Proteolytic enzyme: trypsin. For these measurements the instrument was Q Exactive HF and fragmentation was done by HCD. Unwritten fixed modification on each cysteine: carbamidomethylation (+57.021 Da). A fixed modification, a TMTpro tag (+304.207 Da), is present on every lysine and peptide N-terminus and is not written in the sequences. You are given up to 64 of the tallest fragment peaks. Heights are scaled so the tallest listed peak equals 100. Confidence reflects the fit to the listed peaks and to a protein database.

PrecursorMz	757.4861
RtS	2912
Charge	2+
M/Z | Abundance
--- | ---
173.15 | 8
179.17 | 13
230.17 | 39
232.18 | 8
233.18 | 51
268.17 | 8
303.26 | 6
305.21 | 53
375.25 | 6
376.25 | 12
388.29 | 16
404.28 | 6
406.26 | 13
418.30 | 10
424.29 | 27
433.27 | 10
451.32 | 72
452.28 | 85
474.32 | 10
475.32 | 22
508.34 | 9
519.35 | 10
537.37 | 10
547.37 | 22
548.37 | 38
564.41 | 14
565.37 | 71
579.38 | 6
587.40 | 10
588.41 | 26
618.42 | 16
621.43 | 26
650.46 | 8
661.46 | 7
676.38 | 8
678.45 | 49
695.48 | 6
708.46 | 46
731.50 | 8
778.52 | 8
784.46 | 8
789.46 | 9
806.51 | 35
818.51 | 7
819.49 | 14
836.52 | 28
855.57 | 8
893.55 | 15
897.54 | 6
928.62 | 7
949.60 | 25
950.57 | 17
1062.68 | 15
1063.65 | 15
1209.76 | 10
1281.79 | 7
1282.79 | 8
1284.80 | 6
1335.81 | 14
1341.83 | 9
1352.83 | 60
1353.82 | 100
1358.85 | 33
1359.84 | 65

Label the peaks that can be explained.
451.32: y1 +K
564.41: y2 +L
621.43: y3 +G
708.46: y4 +S
836.52: y5 +Q
949.60: y6 +L
1062.68: y7 +L
452.28: b1 +F
565.37: b2 +L
678.45: b3 +L
806.51: b4 +Q
893.55: b5 +S
950.57: b6 +G
1063.65: b7 +L
818.51: y5-18
819.49: y5-17
424.29: a1
537.37: a2
650.46: a3
778.52: a4
305.21: cleaved tag

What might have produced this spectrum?
FLLQSGLK [99%]

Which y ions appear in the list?
y1, y2, y3, y4, y5, y6 and y7.

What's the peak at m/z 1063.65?
Ion b7 is the peak at m/z 1063.65: the first 7 residues (FLLQSGL), charge 1+.

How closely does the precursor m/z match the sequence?
The calculated m/z equals 757.4835; accordingly, the error equals +3.4 ppm.

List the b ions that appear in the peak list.
b1, b2, b3, b4, b5, b6 and b7.